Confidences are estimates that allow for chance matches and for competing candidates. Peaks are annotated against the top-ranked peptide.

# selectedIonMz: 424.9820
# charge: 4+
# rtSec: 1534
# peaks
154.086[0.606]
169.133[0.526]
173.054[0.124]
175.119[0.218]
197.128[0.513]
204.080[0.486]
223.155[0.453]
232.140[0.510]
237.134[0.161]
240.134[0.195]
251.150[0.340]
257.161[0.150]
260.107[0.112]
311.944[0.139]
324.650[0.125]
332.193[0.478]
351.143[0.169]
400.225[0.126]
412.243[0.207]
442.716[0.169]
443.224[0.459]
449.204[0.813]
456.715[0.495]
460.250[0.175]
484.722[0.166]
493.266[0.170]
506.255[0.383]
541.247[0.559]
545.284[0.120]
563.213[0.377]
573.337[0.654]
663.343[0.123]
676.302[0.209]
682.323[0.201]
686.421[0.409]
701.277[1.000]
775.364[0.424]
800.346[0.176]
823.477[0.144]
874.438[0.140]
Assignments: 332.19 y3; 460.25 y4; 573.34 y5; 686.42 y6; 823.48 y7; 412.24 y7²⁺; 260.11 b2; 775.36 b7; 874.44 b8; 506.26 b9²⁺; 257.16 y2-H2O; 443.22 y4-NH3
Proposed peptide: VC[+57.0215]AGHHIVHIIQGQK
Conf.: near certain, 99%
Also possible: n/a
Modifications: carbamidomethylation on C2
Chemical formula: C74H121N25O19S
Calculated mass: 1695.8991 Da
Error: -0.1 ppm
Intensity explained: 29%
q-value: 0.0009
From protein: Hemopexin (hpxb, A0A1S3MVQ2)
Residues: 354-368
Observed mass: 1695.899 Da
Order not fixed by the main ion series: V1-C2, A3-I7, G13-K15

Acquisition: Source organism: Salmo salar. Sample details: material: blood plasma. Proteins were digested with trypsin. Spectra from Q Exactive.